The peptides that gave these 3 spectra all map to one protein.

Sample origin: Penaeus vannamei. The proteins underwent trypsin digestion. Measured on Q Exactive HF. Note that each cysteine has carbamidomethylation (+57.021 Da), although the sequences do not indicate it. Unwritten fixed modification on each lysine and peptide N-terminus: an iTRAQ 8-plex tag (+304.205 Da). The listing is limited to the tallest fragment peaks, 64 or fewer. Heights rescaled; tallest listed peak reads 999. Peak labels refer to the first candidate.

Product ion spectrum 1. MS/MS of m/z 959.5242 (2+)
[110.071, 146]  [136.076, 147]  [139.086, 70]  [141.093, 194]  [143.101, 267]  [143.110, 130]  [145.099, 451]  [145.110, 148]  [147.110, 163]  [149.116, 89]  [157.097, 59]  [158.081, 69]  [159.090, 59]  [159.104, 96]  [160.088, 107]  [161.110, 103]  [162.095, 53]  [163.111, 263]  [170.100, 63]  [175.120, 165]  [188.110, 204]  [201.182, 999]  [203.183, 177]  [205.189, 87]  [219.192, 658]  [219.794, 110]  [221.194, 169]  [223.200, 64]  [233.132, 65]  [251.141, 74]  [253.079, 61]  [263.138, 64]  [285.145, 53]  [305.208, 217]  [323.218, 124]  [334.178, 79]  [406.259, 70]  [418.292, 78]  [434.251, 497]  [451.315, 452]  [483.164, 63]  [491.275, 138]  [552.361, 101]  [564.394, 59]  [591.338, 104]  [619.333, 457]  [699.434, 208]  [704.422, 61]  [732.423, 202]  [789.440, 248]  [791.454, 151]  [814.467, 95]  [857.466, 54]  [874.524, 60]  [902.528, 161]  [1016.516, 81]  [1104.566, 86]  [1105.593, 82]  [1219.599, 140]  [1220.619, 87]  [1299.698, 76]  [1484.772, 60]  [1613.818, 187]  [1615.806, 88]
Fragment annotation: y1 +K (451.315); y2 +T (552.361); y3 +F (699.434); y4 +D (814.467); y6 +SD (1016.516); y9 +LGI (1299.698); y11 +GQ (1484.772); b1 +E (434.251); b2 +G (491.275); b3 +Q (619.333); b4 +L (732.423); b5 +G (789.440); b6 +I (902.528); b8 +SD (1104.566); b9 +D (1219.599); a1 (406.259); a3 (591.338); a4 (704.422); a6 (874.524)
First choice: EGQLGISDDFTK
Match probability: 99%

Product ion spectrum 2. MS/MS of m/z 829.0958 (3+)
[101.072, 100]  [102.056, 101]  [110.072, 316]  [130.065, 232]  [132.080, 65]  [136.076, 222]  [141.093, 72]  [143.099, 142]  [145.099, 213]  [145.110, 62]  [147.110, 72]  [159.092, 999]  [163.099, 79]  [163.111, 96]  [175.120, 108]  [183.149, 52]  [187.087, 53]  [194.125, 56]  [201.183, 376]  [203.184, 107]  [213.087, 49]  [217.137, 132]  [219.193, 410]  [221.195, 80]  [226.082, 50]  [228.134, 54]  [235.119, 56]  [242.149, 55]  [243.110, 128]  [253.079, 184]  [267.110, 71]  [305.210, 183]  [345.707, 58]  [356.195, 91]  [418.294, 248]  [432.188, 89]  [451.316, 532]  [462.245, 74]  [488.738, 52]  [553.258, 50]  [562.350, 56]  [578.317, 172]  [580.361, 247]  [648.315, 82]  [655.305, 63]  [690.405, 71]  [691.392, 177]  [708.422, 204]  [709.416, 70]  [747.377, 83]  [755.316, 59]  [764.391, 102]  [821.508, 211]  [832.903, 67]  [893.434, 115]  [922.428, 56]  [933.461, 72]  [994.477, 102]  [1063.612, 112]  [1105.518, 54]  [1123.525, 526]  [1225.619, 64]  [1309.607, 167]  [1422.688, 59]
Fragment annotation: y1 +K (451.316); y2 +E (580.361); y3 +Q (708.422); y4 +L (821.508); y6 +NQ (1063.612); b1 +L (418.294); b2 +C (578.317); b4 +GE (764.391); b5 +E (893.434); b6 +T (994.477); b7 +E (1123.525); b8 +W (1309.607); b9 +L (1422.688); y2-18 (562.350); y3-18 (690.405); y3-17 (691.392); y3-18^2 (345.707); b7-18 (1105.518); int(LN) (228.134); int(QL) (242.149); int(NQ) (243.110); int(LNQ) (356.195); immonium Q (101.072); immonium E (102.056); immonium W (159.092)
First choice: LCGEETEWLNQLQEK
Match probability: 99%

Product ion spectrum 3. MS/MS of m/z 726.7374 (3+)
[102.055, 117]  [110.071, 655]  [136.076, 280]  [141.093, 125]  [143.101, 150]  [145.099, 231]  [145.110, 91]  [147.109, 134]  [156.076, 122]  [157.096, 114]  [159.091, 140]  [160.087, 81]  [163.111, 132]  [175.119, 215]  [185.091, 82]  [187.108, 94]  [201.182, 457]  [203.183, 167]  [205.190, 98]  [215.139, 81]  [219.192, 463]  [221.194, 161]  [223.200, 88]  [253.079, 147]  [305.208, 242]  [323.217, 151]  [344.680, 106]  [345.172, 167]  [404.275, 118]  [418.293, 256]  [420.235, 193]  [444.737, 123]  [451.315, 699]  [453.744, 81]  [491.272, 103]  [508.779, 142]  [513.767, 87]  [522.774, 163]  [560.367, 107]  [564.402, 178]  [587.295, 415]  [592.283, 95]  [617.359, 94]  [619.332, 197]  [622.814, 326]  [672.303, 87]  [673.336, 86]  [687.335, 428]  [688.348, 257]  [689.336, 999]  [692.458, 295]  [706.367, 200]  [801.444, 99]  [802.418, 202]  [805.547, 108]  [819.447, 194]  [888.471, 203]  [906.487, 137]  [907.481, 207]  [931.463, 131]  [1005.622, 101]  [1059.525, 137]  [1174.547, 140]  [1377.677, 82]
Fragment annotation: y1 +K (451.315); y2 +L (564.402); y4 +GA (692.458); y5 +I (805.547); y7 +AE (1005.622); b1 +I (418.293); b3 +AA (560.367); b6 +MES (907.481); b7^2 +H (522.774); b8^2 +E (587.295); b9^2 +A (622.814); b10^2 +E (687.335); b7-18^2 (513.767); immonium E (102.055); immonium H (110.071)
First choice: IAAMESHEAEIGALK
Match probability: 99%

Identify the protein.
Putative dystrophin, isoforms A/C/F/G/H isoform X7 (C7M84_023128, A0A3R7MR35).